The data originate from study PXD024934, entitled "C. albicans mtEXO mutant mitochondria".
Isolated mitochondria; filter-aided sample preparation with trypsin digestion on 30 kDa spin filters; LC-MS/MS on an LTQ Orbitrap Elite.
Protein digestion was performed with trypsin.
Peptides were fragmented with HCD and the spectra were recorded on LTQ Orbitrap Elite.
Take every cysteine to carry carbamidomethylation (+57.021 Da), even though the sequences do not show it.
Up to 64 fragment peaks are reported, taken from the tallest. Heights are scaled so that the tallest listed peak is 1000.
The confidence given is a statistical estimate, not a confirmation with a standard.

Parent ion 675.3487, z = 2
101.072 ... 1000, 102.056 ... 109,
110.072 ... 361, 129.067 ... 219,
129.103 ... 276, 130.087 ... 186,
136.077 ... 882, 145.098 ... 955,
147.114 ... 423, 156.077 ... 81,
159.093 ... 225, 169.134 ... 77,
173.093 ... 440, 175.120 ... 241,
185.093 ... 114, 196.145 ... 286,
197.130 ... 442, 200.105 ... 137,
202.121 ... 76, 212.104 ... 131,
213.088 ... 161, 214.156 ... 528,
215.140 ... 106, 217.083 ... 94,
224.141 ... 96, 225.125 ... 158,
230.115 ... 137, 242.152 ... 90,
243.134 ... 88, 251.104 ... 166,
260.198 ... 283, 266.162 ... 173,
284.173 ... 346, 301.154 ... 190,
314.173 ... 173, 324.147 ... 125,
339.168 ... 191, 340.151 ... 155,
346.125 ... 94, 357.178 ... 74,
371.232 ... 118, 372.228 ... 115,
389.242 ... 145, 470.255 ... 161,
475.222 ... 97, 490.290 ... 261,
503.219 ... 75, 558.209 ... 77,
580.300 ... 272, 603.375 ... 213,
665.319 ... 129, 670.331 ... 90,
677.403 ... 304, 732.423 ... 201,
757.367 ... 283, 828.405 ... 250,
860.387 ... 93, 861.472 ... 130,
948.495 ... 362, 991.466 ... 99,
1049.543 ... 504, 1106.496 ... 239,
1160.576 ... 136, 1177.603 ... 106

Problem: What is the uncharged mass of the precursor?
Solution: 1348.683 Da, calculated as (m/z − 1.00728) × 2.

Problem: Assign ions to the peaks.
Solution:
147.114: y_1
260.198: y_2
389.242: y_3
490.290: y_4
603.375: y_5
732.423: y_6
948.495: y_8
1049.543: y_9
1177.603: y_10
173.093: b_2
301.154: b_3
129.103: y_1-H2O
130.087: y_1-NH3
371.232: y_3-H2O
1160.576: y_10-NH3
580.300: y_10-H2O 2+
145.098: a_2
346.125: internal-SEE
101.072: imm(Q)
102.056: imm(E)

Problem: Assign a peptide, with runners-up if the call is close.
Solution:
* TAQTSEELTELK (prob. 99%)
Probably mixed in: QIDYASAEWHK [z=2] - b_2 242.152, y_2 284.173, b_3 357.178, y_3 470.255, y_5 670.331, y_6 757.367, y_7 828.405, y_8 991.466, y_9 1106.496